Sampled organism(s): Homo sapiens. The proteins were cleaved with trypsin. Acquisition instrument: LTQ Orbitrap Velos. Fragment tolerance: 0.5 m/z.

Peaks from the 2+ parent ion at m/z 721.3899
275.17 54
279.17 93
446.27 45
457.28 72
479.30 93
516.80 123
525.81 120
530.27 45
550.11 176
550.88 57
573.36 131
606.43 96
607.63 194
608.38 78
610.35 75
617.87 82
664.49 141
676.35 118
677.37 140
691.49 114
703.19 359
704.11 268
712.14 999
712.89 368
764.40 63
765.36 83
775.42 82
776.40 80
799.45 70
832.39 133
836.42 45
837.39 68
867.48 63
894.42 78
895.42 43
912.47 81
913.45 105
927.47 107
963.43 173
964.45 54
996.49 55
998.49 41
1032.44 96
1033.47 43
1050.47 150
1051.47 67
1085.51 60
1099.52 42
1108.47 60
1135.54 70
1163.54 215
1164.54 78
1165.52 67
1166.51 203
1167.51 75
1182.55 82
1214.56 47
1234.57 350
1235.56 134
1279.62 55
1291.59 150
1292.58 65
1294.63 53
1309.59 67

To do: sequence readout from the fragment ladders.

The precursor at m/z 721.3899, charge 2+, has a neutral mass of 1440.765 Da.

y series (read from the C-terminus; start 19.018, water plus a proton):
y 279.17: +260.15 = a gap consistent with E + M, or F + L/I, or L/I + M(+15.99), or P + Y
y 479.30: +200.13 = a gap consistent with A + E, or L/I + S, or T + V
y 610.35: +131.05 = M
y 867.48: +257.13 = a gap consistent with A + W, or C(+57.02) + P, or E + K/Q, or R + T
y 996.49: +129.01 = E
y 1182.55: +186.06 = a gap consistent with W, or A + D, or E + G, or S + V
y 1279.62: +97.07 = P
Delta (MH+ - last y): 162.15 = an unresolved gap

b ladder as read from the N-terminus, with a proton (1.007) as the base:
b 446.27: +445.26 = an unresolved gap
b 832.39: +386.12 = an unresolved gap
b 963.43: +131.04 = M
b 1050.47: +87.04 = S
b 1163.54: +113.07 = L/I
b 1234.57: +71.03 = A
b 1291.59: +57.02 = G
Between the last b ion and the whole peptide (MH+ - H2O): 132.17 = an unresolved gap

That gives <gap 162.15>P<gap 186.06>E<gap 257.13>MSLAG<gap 132.17>; these steps do not settle the rest. Mass does not tell L from I, so L stands for either.

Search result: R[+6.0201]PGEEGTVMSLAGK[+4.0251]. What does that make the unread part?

R[+6.0201] accounts for the 162.15 gap (calc. 162.121).
GE accounts for the 186.06 gap (calc. 186.064).
GTV accounts for the 257.13 gap (calc. 257.138).
K[+4.0251] accounts for the 132.17 gap (calc. 132.120).
Whole peptide: calculated 1440.764 Da, measured 1440.765.

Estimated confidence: 99%
Fragment assignments: 279.17 (y3), 479.30 (y5), 610.35 (y6), 867.48 (y9), 996.49 (y10), 1182.55 (y12), 1279.62 (y13), 446.27 (b4), 832.39 (b8), 963.43 (b9), 1050.47 (b10), 525.81 (b10^2+), 1163.54 (b11), 1234.57 (b12), 617.87 (b12^2+), 1291.59 (b13), 1108.47 (y11-NH3), 1032.44 (b10-H2O), 1135.54 (a11), 712.14 (prec-H2O^2+), 964.45 (b9 M+1), 1051.47 (b10 M+1), 1235.56 (b12 M+1), 1292.58 (b13 M+1)